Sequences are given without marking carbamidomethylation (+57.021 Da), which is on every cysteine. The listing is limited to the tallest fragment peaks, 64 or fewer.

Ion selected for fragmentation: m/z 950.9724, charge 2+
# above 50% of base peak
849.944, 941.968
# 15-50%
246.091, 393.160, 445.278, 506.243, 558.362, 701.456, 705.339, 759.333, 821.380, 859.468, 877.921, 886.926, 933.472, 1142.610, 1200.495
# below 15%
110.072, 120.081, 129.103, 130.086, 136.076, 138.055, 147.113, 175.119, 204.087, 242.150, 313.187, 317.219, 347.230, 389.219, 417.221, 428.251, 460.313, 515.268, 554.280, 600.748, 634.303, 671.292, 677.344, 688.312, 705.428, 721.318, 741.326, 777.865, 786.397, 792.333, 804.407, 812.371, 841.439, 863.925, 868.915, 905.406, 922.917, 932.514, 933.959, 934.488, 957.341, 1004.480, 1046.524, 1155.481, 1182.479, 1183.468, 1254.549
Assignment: SDRREDYYDIQLSIK (99%)
PTMs: none
Matched intensity: 50%
Backbone bonds with an ion: 8 of 14
Residues whose order the peaks leave open: S1-D2, E5-D6, Y7-D9, I10-Q11
Ions assigned:
y1 147.113
y3 347.230
y4 460.313
y6 701.456
y9 1142.610
y13^2 849.944
b4 515.268
b6 759.333
b9 1200.495
b9^2 600.748
b11^2 721.318
b12^2 777.865
b13^2 821.380
b14^2 877.921
y1-H2O 129.103
y1-NH3 130.086
y13-NH3^2 841.439
b6-H2O 741.326
b9-H2O 1182.479
b9-NH3 1183.468
b13-H2O^2 812.371
b14-H2O^2 868.915
parent-H2O^2 941.968
internal-IQ 242.150
immonium Y 136.076

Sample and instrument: Taxonomy: Homo sapiens. Sample conditions: material: bladder tissue; method: LC-MS/MS, Q Exactive HF. Proteolytic enzyme: trypsin. Fragmentation technique: HCD.